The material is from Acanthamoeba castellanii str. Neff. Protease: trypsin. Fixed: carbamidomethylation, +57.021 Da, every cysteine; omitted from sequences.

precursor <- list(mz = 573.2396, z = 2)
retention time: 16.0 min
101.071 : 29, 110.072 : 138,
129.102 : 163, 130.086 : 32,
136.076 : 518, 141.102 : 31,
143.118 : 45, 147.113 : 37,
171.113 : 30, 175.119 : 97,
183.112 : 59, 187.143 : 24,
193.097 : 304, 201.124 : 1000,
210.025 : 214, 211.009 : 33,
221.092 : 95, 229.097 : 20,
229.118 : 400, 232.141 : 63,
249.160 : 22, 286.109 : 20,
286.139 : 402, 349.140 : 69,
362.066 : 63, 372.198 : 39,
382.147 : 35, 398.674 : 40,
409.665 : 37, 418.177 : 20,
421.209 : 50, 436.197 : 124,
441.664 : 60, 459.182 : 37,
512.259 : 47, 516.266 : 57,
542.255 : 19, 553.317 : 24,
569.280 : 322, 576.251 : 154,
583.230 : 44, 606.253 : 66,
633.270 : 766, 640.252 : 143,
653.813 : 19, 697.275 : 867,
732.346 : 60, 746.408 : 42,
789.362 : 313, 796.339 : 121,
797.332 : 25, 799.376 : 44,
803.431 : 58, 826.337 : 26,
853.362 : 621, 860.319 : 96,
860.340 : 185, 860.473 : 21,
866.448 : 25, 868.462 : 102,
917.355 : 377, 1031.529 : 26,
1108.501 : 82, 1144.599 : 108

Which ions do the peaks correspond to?
- a2+, 201.124
- y7+, 697.275
- y9-CH4SO+, 853.362
- immonium Y, 136.076
- b3+, 286.139
- b2+, 229.118
- y9+, 917.355
- GY-CO internal, 193.097
- y8+, 860.340
- y6-CH4SO+, 576.251
- y6+, 640.252
- y4+, 436.197
- y8-CH4SO+, 796.339
- y1+, 175.119
- GY internal, 221.092
- y7++, 349.140
- y2+, 232.141
- LG-CO internal, 143.118
- y5+, 583.230
- y4-CH4SO+, 372.198
- y9++, 459.182
- LG internal, 171.113

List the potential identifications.
#1 DLGYGGM[Oxidation]GM[Oxidation]GR	99%